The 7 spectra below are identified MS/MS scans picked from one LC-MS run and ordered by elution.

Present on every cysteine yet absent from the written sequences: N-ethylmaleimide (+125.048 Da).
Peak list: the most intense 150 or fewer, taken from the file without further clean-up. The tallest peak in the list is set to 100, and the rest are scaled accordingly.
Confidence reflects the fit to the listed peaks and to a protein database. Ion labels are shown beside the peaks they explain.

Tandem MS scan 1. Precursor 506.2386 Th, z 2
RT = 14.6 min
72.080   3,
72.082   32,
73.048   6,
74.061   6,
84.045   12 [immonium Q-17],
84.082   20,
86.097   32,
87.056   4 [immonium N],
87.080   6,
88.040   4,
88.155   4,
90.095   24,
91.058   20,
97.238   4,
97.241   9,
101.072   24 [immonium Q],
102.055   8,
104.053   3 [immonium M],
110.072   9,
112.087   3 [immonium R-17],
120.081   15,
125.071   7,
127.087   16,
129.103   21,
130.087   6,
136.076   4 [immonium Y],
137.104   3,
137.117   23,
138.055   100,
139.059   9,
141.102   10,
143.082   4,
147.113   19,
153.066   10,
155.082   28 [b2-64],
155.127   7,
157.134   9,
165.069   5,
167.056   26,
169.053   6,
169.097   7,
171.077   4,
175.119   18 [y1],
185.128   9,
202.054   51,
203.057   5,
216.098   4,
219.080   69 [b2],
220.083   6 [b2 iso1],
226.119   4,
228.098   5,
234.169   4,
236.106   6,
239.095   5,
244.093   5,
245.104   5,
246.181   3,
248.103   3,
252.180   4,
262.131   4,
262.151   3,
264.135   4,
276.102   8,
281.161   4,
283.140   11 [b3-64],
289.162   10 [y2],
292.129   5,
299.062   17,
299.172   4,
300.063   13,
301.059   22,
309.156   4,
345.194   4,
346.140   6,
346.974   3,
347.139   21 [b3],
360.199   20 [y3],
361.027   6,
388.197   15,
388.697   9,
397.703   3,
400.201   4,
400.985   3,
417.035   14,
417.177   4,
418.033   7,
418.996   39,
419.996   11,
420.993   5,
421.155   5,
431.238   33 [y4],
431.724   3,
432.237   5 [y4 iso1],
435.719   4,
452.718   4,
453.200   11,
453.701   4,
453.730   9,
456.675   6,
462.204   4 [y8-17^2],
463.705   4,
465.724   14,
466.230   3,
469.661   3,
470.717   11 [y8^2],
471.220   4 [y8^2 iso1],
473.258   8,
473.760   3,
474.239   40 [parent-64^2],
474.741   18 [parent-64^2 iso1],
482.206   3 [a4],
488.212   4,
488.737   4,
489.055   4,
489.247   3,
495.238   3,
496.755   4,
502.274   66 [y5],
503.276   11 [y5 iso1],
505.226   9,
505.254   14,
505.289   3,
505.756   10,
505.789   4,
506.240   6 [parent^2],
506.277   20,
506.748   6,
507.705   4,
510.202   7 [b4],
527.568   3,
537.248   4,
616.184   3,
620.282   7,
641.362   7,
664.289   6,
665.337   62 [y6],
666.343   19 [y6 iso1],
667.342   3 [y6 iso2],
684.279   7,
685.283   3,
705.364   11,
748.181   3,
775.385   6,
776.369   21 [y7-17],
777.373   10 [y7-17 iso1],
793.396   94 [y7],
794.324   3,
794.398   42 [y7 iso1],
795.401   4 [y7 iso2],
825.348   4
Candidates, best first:
* AM[Oxidation]QYAAANR | 0.99
Mods: oxidation on M2; Theoretical neutral mass: 1010.4604 Da; Cleavages seen: 8 of 8; Protein: Acyl-coenzyme A oxidase (Acox57D-p, Q7K0I0); Precursor neutral mass: 1010.463 Da

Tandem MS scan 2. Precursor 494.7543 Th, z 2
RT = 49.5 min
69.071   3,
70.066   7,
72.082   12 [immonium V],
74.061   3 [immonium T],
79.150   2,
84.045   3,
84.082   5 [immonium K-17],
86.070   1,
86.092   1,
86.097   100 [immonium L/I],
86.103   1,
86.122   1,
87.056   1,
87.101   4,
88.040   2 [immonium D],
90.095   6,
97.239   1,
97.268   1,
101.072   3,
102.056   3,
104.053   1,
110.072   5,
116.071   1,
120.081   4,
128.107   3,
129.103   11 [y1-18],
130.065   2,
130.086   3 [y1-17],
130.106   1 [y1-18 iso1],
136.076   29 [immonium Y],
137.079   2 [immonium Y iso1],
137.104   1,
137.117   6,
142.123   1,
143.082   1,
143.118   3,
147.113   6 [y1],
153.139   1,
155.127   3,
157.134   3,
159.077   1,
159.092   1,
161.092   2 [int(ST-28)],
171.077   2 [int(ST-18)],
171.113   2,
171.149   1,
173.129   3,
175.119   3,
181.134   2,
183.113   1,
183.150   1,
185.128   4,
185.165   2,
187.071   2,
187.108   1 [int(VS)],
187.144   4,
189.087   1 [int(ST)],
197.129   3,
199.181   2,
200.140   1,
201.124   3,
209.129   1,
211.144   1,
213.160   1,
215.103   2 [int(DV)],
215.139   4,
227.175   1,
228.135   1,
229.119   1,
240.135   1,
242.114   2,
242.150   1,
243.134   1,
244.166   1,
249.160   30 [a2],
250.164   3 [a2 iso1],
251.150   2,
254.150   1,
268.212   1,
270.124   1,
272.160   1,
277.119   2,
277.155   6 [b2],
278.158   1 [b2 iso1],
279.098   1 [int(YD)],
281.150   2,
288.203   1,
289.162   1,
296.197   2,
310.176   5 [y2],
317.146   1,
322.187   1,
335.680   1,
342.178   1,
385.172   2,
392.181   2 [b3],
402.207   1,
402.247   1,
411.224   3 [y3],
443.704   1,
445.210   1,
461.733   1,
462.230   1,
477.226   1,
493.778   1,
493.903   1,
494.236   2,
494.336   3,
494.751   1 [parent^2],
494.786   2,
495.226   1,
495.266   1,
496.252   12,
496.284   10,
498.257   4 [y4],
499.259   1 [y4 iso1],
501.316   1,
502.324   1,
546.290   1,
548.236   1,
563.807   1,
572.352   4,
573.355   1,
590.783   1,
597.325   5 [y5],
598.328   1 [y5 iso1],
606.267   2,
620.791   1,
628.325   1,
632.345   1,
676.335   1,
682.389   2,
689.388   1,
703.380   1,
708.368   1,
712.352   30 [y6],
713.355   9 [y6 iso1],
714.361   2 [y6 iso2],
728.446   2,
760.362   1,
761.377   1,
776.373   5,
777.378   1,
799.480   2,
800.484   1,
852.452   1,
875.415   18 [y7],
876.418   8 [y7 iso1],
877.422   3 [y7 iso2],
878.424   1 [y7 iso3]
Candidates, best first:
* IYDVSTYK | 0.99
Mods: none; Theoretical neutral mass: 987.4913 Da; Cleavages seen: 7 of 7; Precursor neutral mass: 987.494 Da

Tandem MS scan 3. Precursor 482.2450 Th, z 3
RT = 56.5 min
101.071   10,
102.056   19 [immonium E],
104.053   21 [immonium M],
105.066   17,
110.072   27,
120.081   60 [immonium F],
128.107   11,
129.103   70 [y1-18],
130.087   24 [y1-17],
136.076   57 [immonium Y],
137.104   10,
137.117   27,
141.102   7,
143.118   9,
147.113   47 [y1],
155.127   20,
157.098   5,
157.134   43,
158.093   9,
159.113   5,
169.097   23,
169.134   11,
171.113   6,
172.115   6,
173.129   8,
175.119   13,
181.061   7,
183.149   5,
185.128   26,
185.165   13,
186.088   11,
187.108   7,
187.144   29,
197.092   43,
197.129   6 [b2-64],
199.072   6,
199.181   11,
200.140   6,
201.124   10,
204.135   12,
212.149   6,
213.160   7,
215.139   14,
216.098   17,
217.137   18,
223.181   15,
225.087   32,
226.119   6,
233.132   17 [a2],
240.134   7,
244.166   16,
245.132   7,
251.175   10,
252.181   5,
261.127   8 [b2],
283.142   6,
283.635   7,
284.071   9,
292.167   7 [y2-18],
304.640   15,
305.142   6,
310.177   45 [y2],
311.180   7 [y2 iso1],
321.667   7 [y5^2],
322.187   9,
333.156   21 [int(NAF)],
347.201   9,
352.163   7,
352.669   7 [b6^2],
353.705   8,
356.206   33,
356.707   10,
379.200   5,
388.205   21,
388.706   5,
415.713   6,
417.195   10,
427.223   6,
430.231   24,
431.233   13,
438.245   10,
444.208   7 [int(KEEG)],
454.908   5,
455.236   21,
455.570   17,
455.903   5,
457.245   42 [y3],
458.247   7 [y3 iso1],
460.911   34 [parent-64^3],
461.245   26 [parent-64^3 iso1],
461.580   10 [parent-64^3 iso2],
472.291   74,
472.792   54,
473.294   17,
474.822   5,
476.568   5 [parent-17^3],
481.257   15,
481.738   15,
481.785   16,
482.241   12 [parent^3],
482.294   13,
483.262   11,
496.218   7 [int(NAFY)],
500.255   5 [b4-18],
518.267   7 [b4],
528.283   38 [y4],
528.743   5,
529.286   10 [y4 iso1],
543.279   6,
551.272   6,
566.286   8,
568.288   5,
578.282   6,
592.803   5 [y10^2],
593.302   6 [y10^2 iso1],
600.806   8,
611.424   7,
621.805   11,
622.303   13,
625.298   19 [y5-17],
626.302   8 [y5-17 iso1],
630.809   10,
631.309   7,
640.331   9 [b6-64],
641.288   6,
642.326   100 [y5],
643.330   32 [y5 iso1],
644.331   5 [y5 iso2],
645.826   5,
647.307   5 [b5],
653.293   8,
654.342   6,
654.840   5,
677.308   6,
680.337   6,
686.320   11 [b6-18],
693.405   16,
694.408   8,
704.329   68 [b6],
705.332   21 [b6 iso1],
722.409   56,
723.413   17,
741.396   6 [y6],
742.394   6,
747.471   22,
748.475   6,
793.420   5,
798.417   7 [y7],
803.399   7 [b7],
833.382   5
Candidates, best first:
* M[Oxidation]LKEEGVNAFYK | 0.99
Mods: oxidation on M1; Theoretical neutral mass: 1443.7068 Da; Cleavages seen: 9 of 11; Protein: Phosphate carrier protein, mitochondrial (Mpcp2, Q9XZE4); Precursor neutral mass: 1443.713 Da

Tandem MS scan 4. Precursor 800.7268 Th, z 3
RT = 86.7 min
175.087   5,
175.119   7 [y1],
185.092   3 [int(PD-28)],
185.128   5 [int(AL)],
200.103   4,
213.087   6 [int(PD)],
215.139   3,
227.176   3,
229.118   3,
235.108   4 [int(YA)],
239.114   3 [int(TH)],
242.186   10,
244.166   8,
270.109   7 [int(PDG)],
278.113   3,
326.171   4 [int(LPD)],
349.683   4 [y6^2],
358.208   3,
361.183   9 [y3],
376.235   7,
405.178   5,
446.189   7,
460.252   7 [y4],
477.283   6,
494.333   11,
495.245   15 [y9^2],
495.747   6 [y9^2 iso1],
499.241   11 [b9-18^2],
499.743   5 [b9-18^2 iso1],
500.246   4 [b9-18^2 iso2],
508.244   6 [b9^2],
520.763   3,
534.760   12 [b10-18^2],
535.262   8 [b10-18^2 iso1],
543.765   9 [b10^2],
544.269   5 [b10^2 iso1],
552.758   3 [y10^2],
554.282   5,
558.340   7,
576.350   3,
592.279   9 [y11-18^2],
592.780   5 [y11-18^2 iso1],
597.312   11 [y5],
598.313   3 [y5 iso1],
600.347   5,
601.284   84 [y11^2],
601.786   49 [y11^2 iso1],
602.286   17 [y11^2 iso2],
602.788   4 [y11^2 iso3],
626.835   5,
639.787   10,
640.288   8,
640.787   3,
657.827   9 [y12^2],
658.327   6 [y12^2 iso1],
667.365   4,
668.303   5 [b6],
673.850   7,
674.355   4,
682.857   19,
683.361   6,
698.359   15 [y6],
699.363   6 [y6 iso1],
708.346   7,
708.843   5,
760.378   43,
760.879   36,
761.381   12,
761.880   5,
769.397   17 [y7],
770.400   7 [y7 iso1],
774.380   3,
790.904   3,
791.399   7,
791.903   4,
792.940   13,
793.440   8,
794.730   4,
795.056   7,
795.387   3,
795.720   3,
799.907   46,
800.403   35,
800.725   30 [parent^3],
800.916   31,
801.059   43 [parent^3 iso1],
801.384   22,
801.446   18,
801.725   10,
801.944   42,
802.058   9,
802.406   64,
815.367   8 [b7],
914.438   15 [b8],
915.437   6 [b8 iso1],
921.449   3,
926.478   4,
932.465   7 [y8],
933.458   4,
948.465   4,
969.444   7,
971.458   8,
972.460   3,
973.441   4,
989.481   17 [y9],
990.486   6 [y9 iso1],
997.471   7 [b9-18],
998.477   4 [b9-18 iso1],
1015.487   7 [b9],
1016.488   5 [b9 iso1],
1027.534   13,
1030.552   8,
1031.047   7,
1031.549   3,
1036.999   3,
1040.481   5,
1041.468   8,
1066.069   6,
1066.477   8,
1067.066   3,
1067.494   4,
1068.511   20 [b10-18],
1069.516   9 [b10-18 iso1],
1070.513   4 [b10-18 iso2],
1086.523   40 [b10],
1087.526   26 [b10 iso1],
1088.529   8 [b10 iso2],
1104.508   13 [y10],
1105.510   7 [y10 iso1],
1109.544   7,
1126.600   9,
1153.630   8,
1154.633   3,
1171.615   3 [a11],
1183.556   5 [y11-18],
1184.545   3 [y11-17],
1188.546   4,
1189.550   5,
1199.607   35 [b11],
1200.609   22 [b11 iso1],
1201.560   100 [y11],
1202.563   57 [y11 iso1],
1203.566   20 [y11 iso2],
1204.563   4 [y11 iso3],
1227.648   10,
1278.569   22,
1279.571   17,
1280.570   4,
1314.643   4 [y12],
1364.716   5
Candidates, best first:
* LSQSHDFVTALPDGYATHVGER | 0.99
Mods: none; Theoretical neutral mass: 2399.1506 Da; Cleavages seen: 15 of 21; Protein: Mitochondrial potassium channel ATP-binding subunit (Dmel\CG1824, Q9VYL5); Precursor neutral mass: 2399.159 Da

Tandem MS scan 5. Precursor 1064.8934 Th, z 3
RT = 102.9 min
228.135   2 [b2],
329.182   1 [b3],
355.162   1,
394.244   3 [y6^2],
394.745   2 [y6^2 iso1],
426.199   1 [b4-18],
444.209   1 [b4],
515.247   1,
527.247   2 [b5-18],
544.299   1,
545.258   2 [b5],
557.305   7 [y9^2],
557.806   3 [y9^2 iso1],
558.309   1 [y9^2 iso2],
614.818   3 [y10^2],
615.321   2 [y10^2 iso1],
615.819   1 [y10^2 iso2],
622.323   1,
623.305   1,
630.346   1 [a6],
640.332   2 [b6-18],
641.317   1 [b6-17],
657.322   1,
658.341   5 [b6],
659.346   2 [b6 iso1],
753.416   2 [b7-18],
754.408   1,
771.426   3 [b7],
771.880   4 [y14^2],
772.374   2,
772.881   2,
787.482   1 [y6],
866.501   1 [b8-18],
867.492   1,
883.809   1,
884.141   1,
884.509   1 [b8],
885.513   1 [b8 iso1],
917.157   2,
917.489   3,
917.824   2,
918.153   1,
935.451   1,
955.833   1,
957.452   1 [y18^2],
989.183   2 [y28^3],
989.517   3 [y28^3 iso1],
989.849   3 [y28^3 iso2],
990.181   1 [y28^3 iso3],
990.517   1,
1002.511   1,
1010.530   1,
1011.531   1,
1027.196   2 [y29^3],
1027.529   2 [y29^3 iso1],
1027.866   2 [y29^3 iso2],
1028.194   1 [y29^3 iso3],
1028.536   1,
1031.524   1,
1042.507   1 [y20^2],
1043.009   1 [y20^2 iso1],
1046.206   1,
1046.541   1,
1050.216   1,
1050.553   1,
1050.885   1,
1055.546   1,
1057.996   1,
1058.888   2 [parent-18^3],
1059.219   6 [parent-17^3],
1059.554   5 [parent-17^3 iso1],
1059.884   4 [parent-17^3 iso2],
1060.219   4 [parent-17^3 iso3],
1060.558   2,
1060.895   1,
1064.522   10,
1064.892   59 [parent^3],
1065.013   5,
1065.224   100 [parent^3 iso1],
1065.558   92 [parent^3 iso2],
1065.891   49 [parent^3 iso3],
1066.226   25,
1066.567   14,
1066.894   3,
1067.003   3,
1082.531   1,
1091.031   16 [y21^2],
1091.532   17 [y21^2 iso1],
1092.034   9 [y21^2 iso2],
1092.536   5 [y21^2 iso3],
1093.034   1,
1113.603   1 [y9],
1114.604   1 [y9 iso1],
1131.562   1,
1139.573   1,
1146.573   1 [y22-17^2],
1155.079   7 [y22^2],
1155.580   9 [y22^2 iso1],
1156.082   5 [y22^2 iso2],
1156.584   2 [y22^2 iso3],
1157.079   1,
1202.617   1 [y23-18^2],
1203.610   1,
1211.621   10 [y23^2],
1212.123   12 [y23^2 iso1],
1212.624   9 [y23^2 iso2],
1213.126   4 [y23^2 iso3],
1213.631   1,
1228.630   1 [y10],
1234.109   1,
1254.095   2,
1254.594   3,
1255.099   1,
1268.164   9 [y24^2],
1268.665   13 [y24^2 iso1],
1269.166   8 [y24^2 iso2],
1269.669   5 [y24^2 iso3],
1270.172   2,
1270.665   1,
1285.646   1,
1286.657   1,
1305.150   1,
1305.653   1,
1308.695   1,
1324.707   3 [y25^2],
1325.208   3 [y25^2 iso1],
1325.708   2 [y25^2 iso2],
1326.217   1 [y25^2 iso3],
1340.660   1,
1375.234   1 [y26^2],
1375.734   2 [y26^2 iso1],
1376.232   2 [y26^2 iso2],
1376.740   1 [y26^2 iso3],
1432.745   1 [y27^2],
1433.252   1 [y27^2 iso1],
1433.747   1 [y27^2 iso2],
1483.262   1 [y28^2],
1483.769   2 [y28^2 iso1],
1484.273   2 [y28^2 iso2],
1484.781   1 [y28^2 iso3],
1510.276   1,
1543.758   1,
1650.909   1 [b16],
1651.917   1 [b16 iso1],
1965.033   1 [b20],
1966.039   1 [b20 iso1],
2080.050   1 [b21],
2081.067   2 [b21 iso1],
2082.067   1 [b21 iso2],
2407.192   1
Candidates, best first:
* INTDTIIIKPAVGAQDAGADDNPDETILRR | 0.90
Mods: none; Theoretical neutral mass: 3191.6422 Da; Cleavages seen: 15 of 29; Protein: non-specific serine/threonine protein kinase (Pak3, A0A0B4KGS4); Precursor neutral mass: 3191.658 Da

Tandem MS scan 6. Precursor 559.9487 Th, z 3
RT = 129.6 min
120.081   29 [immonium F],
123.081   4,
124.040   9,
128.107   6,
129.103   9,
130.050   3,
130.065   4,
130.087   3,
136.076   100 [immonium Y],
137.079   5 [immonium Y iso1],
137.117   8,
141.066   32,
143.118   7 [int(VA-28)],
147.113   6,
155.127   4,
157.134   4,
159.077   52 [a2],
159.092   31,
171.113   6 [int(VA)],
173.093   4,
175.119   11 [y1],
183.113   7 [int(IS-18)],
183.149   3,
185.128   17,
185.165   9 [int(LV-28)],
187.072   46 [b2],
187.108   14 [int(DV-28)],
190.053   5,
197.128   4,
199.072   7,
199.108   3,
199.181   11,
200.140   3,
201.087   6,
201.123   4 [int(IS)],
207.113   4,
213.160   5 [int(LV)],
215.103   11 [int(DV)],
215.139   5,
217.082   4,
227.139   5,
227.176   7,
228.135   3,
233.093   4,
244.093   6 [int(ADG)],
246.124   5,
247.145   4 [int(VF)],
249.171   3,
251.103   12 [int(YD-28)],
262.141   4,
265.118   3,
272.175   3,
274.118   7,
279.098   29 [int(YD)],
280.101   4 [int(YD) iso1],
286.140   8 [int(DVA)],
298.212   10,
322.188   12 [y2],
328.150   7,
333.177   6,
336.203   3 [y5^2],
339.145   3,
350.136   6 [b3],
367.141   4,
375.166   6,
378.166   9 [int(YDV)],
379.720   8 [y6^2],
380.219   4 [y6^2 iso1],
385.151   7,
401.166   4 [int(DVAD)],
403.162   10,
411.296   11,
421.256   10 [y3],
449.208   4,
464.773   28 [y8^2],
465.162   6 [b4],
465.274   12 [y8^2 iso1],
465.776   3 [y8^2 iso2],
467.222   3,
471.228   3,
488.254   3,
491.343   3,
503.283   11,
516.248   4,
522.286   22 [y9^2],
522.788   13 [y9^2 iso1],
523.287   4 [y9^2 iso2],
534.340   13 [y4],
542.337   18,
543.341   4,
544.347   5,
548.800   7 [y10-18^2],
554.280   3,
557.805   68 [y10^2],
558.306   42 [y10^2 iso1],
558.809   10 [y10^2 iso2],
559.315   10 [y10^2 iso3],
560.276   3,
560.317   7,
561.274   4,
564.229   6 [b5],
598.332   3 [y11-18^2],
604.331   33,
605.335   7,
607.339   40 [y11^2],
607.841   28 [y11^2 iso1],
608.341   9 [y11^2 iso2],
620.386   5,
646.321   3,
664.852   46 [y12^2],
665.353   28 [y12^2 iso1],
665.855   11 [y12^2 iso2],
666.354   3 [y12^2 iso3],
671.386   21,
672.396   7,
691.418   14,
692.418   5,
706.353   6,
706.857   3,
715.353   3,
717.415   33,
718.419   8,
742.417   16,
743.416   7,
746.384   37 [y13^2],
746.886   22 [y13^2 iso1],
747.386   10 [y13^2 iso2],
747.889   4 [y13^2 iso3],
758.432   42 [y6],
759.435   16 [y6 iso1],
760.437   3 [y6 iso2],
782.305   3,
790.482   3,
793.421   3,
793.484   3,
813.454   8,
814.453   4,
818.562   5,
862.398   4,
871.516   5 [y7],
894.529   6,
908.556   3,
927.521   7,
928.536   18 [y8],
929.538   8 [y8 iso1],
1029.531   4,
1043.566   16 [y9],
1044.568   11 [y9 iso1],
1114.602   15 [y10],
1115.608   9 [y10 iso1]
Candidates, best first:
* GEYDVADGISHLVFR | 0.99
Mods: none; Theoretical neutral mass: 1676.8158 Da; Cleavages seen: 13 of 14; Protein: AT10158p (mri, Q0E8K5); Precursor neutral mass: 1676.824 Da

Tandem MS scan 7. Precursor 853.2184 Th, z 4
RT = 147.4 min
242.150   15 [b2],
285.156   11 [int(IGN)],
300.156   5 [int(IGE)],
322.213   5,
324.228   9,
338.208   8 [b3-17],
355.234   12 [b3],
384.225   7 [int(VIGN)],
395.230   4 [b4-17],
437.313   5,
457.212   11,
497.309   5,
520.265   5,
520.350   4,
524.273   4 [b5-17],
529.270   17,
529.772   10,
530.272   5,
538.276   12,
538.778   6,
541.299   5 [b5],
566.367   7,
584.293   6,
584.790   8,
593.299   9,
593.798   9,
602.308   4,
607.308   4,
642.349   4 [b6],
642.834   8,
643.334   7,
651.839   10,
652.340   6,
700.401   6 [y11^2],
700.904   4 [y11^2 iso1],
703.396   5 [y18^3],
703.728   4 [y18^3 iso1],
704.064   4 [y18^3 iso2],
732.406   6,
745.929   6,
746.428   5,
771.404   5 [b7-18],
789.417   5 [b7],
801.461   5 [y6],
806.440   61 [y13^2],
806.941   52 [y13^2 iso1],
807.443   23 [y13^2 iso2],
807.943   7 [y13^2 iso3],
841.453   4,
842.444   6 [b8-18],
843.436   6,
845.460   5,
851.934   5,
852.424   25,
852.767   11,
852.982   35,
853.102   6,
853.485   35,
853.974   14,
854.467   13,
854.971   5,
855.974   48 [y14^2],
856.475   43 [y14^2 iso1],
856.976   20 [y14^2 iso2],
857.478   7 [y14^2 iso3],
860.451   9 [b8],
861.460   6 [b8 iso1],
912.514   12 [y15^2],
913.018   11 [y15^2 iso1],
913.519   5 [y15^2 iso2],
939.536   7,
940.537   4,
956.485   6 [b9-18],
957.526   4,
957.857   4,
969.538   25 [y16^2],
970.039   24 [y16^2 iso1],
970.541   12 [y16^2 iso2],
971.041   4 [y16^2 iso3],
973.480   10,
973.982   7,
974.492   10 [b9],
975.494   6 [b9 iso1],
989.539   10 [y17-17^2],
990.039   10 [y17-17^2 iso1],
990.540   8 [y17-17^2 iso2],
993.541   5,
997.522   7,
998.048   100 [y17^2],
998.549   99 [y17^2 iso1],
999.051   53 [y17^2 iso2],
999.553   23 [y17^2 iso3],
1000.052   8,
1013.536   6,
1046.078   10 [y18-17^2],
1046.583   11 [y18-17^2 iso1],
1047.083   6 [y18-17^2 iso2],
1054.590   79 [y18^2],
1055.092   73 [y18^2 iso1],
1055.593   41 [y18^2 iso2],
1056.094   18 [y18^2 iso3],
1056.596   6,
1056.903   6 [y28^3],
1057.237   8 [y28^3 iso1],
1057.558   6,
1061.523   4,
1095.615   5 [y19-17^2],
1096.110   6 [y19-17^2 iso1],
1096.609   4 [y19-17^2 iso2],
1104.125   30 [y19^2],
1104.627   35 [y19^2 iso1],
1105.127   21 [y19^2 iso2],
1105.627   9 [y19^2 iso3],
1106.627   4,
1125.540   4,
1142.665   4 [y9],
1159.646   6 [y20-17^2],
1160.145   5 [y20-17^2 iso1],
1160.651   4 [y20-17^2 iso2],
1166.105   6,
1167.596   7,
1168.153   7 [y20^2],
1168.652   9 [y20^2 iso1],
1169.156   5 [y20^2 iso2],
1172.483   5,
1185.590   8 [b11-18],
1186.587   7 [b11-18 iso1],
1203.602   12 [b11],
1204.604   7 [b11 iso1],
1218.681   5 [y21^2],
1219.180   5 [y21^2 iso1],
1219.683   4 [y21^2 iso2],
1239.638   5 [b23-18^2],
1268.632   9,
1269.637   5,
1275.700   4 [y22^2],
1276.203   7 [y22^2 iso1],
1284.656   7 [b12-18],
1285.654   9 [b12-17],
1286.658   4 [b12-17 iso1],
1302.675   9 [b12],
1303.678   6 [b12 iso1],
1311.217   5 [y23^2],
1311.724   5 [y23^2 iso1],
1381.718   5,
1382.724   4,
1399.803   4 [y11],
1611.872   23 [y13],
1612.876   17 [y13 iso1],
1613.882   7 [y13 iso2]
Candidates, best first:
* QLIGETFANTQVIGNIVPDEKDIIQQELRK | 0.99
Mods: none; Theoretical neutral mass: 3408.8253 Da; Cleavages seen: 18 of 29; Protein: Molybdenum cofactor synthesis protein cinnamon (cin, P39205); Precursor neutral mass: 3408.844 Da

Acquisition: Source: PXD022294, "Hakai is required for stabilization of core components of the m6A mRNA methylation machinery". Biological source: Drosophila melanogaster. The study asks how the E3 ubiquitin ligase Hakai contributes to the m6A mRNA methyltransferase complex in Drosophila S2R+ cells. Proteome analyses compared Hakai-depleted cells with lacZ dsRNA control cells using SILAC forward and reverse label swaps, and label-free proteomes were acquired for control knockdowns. Experimental condition: strain: S2R+; material: cells; silac mix: Hakai knockdown (heavy) vs lacZ control knockdown (light), forward. The digesting enzyme was trypsin. These are HCD spectra acquired on Q Exactive Plus.